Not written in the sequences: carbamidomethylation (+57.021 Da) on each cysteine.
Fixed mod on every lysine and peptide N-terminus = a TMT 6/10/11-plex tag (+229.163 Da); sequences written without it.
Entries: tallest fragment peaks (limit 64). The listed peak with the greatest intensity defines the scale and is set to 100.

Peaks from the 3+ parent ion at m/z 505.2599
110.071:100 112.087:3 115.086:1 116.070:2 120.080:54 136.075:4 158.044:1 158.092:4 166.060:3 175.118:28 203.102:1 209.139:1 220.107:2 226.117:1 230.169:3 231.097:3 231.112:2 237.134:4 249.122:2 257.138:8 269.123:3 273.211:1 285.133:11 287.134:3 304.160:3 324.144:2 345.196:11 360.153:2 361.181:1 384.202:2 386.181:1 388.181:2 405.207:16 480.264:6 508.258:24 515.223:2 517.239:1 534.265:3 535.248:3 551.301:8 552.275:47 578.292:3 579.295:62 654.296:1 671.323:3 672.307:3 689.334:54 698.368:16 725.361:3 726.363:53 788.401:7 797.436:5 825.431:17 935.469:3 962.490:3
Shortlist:
* DYAFVHFTER: very strong, 99%
Formula: C68[13C]4H101N16[15N]O19; Matched intensity: 95%; Organism: Nematostella vectensis; Residues the ladder does not order: none
Fragment annotation: 110.07 imm H | 579.30 b3 | 120.08 imm F | 689.33 y5 | 726.36 b4 | 552.28 y4 | 175.12 y1 | 508.26 b2 | 825.43 b5 | 698.37 a4 | 405.21 y3 | 285.13 int HF | 345.20 b1 | 551.30 a3 | 257.14 int HF-CO | 788.40 y6 | 480.26 a2 | 797.44 a5 | 136.08 imm Y | 158.09 y1-NH3 | 237.13 int VH | 287.13 y2-NH3 | 535.25 y4-NH3 | 112.09 imm R-NH3 | 671.32 y5-H2O | 304.16 y2 | 230.17 cleaved tag | 534.27 y4-H2O | 962.49 b6 | 672.31 y5-NH3 | 231.10 int TE | 935.47 y7 | 388.18 y3-NH3 | 231.11 int FT-H2O | 384.20 int FVH | 515.22 int HFTE | 249.12 int FT | 209.14 int VH-CO | 386.18 int HFT | 203.10 int TE-CO

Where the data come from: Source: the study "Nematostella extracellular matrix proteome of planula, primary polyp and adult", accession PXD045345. Source species: Nematostella vectensis. Proteins were proteolysed with trypsin. Measurements were performed with Q Exactive as the instrument.